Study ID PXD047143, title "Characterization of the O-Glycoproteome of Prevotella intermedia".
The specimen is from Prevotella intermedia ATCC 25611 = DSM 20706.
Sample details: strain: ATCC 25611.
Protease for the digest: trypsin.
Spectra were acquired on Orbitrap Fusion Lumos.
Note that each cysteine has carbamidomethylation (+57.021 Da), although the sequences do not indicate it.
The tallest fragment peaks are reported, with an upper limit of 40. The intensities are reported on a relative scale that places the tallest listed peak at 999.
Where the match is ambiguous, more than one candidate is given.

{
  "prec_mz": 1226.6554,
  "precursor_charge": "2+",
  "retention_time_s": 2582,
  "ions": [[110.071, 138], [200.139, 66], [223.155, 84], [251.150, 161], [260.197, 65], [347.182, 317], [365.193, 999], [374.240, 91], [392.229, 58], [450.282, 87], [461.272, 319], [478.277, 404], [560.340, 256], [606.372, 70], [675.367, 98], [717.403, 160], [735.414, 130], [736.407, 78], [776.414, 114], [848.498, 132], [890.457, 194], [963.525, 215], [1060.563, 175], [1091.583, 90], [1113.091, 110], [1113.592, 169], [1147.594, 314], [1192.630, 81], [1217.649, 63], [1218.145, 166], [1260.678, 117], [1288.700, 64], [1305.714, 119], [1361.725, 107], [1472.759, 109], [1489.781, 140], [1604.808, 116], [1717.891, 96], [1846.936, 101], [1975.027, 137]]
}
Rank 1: NIHIKELDQTISGLNTDVSNLK
Estimated confidence: very strong, 99%
PTMs: none
Calculated monoisotopic mass: 2451.2969 Da
Explained intensity: 98%
Cleavages seen: 18 of 21
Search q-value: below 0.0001
Stretches of unproven order: N1-I2, G13-L14, L21-K22
Explained peaks: H immonium 110.071; a2 200.139; internal-IH-CO 223.155; internal-IH 251.150; y2 260.197; b3-H2O 347.182; b3 365.193; y3 374.240; a4 450.282; y4 461.272; b4 478.277; y5 560.340; b5 606.372; y6 675.367; b6-H2O 717.403; b6 735.414; y7 776.414; b7 848.498; y8 890.457; b8 963.525; y10 1060.563; b9 1091.583; y20^2 1113.091; y20^2 M+1 1113.592; y11 1147.594; b10 1192.630; parent-H2O^2 1217.649; parent-NH3^2 1218.145; y12 1260.678; b11-NH3 1288.700; b11 1305.714; y13 1361.725; y14-NH3 1472.759; y14 1489.781; y15 1604.808; y16 1717.891; y17 1846.936; y18 1975.027